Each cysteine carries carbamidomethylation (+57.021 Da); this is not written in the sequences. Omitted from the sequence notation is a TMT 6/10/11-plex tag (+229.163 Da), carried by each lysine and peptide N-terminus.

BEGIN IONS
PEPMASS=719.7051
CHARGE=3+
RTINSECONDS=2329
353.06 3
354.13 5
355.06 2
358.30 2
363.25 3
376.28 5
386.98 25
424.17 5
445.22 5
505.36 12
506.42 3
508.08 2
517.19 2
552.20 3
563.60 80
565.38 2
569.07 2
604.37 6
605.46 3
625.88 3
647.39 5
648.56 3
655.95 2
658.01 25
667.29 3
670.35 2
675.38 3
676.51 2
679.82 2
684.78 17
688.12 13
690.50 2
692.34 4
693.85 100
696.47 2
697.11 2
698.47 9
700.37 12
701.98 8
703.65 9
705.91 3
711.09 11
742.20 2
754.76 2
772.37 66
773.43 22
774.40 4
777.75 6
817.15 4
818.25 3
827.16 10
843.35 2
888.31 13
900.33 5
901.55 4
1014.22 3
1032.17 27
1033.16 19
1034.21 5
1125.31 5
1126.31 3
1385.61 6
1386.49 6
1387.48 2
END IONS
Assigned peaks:
y1 376.28
y2 505.36
y3 604.37
y4 675.38
y5 772.37
y5++ 386.98
y6 843.35
y9++ 563.60
b2 445.22
b7 1032.17
b8++ 565.38
b10++ 658.01
b11 1385.61
b14++ 827.16
b11-H2O++ or b11-NH3++ 684.78
y2 M+1 506.42
y3 M+1 605.46
y5 M+1 773.43
b7 M+1 1033.16
b11 M+1 1386.49
Assignment: QSPDCSQPQGAPAVEK
Reliability: confident, 99%
Alternatives: none
Calculated mass: 2156.0938 Da
Mass error: -0.1 ppm
Share of listed intensity explained: 54%
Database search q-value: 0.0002
From protein: Zinc finger protein 445 (ZNF445, P59923)
Organism: Homo sapiens
Stretches of unproven order: Q1-S2, P3-Q7, Q9-G10

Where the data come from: The sample was prepared from Homo sapiens. Recorded for this sample: run type: fraction series; material: hiPSC-derived pancreatic endocrine cells and adult pancreatic islets (mixed in TMT pool); extract: basic pH reversed-phase peptide fraction. Enzyme: trypsin. How were the spectra acquired? On Orbitrap Fusion, using CID. The fragment scans are low resolution (about ±0.5 m/z).